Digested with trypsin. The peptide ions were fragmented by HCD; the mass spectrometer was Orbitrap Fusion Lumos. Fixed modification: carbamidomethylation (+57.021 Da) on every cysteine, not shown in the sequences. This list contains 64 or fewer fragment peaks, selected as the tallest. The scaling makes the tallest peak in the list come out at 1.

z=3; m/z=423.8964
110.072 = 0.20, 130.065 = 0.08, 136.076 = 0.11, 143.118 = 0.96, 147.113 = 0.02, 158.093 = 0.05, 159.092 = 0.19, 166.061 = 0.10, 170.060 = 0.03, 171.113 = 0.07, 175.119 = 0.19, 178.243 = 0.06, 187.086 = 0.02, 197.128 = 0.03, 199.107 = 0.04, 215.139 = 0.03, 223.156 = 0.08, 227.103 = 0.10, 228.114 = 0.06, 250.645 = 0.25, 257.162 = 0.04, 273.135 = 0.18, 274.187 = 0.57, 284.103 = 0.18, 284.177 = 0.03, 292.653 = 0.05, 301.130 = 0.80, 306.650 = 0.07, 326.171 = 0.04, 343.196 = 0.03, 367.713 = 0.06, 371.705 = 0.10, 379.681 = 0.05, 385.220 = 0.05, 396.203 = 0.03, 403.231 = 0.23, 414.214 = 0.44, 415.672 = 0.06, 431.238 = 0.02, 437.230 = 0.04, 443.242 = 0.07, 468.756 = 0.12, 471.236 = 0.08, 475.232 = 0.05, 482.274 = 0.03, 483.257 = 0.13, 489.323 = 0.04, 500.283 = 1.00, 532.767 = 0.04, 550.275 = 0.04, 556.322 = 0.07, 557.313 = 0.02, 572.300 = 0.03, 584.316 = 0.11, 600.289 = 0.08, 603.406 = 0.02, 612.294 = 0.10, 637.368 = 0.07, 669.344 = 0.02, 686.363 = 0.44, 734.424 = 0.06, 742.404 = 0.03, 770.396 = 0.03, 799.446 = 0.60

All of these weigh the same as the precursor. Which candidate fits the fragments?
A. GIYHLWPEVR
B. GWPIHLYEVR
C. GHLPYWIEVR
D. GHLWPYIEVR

A

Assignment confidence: high, 99%
Peak annotations: 175.119 y1+ | 274.187 y2+ | 403.231 y3+ | 500.283 y4+ | 250.645 y4++ | 686.363 y5+ | 799.446 y6+ | 468.756 y7++ | 171.113 b2+ | 471.236 b4+ | 584.316 b5+ | 770.396 b6+ | 158.093 y1-NH3+ | 257.162 y2-NH3+ | 385.220 y3-H2O+ | 482.274 y4-H2O+ | 483.257 y4-NH3+ | 143.118 a2+ | 443.242 a4+ | 556.322 a5+ | 742.404 a6+ | 199.107 int(PE-CO) | 227.103 int(PE) | 273.135 int(YH-CO) | 301.130 int(YH) | 326.171 int(PEV) | 414.214 int(IYH) | 437.230 int(HLW) | 600.289 int(YHLW) | 110.072 imm. H | 136.076 imm. Y | 159.092 imm. W